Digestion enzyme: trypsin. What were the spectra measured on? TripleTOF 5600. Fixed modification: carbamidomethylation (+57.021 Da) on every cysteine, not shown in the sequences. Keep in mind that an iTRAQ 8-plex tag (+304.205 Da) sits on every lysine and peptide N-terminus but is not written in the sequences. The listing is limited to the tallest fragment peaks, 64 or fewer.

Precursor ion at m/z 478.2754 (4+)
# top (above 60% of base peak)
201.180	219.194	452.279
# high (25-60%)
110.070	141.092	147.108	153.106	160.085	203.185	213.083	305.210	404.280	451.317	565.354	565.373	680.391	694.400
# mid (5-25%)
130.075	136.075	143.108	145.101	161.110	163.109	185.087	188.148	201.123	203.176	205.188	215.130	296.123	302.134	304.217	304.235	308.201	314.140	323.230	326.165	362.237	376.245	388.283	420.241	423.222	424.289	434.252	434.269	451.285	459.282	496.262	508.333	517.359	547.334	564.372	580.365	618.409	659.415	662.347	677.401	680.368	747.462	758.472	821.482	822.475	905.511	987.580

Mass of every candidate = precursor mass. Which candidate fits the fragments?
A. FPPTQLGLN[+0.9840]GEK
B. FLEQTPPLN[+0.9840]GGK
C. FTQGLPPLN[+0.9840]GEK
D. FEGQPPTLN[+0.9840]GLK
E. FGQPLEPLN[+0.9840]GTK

FLEQTPPLN[+0.9840]GGK, listed as B.

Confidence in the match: 99%
Fragment annotation: [(305.21, "whole tag"), (423.22, "int PPLN[+0.9840]"), (424.29, "a1+"), (451.32, "y1+"), (452.28, "b1+"), (508.33, "y2+"), (565.35, "y3+"), (565.37, "b2+"), (680.39, "y4+"), (694.40, "b3+"), (822.48, "b4+"), (905.51, "b5-H2O+"), (987.58, "y7+")]